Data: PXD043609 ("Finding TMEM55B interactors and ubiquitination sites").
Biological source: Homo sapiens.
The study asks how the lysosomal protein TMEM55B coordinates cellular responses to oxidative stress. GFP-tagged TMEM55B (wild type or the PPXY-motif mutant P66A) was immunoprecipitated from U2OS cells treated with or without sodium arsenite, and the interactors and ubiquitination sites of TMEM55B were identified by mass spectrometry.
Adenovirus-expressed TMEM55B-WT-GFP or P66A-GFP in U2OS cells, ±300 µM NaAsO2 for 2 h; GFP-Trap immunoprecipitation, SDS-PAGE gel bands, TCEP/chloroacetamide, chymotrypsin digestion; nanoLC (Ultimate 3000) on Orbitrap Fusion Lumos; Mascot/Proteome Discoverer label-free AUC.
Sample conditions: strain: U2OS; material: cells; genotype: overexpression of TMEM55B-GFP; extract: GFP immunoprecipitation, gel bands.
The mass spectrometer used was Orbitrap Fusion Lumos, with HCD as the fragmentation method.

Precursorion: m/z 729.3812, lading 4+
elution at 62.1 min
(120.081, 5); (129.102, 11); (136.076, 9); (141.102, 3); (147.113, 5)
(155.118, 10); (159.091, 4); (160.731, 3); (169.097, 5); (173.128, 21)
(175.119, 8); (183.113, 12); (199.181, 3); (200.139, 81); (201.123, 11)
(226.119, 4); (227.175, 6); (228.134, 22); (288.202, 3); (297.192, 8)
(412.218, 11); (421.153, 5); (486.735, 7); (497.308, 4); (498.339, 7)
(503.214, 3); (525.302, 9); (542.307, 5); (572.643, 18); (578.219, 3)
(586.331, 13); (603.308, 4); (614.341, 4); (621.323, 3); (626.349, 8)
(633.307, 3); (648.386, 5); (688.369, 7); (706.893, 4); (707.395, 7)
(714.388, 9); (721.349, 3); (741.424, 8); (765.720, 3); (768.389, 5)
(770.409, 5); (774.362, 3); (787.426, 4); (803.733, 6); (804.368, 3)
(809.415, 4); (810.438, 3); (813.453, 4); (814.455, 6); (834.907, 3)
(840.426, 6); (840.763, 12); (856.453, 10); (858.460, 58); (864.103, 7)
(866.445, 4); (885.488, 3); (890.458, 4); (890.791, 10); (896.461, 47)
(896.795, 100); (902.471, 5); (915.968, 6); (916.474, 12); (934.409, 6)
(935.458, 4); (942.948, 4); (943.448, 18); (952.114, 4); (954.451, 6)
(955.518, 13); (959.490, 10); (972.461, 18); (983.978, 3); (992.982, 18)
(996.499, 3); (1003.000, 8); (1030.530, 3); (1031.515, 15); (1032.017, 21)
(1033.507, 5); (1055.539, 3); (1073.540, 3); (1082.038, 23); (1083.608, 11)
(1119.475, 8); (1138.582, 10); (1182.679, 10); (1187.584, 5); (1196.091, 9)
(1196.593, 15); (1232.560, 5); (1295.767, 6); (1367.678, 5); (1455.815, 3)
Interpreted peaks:
| m/z | ion |
|---|---|
| 175.12 | y1 |
| 288.20 | y2 |
| 498.34 | y4 |
| 741.42 | y6 |
| 856.45 | y7 |
| 955.52 | y8 |
| 1083.61 | y9 |
| 542.31 | y9^2 |
| 1182.68 | y10 |
| 1295.77 | y11 |
| 648.39 | y11^2 |
| 858.46 | y14^2 |
| 572.64 | y14^3 |
| 915.97 | y15^2 |
| 959.49 | y16^2 |
| 1003.00 | y17^2 |
| 1031.52 | y18^2 |
| 1082.04 | y19^2 |
| 1138.58 | y20^2 |
| 1196.09 | y21^2 |
| 840.43 | y22^3 |
| 864.10 | y23^3 |
| 896.46 | y24^3 |
| 228.13 | b2 |
| 1187.58 | y21-17^2 |
| 721.35 | b14-18^2 |
| 200.14 | a2 |
| 297.19 | a3 |
| 141.10 | int. PA-28 |
| 169.10 | int. PA |
| 199.18 | int. II-28 |
| 227.18 | int. II |
| 412.22 | int. PAKD |
| 421.15 | int. PYC(+57.02) |
| 525.30 | int. PAKDI |
| 626.35 | int. PAKDIT |
| 633.31 | int. PYC(+57.02)IV |
| 136.08 | immonium Y |
| 840.76 | y22^3 isotope |
| 896.80 | y24^3 isotope |
| 1032.02 | y18^2 isotope |
| 1196.59 | y21^2 isotope |
Potential peptides:
#1 NLPAKDITGSSDPYC(+57.02)IVKVDNEPIIR (0.99)
Mods: carbamidomethylation on C15
Precursor error: +1.7 ppm
Share of listed intensity explained: 64%
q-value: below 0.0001
Measured neutral mass: 2913.496 Da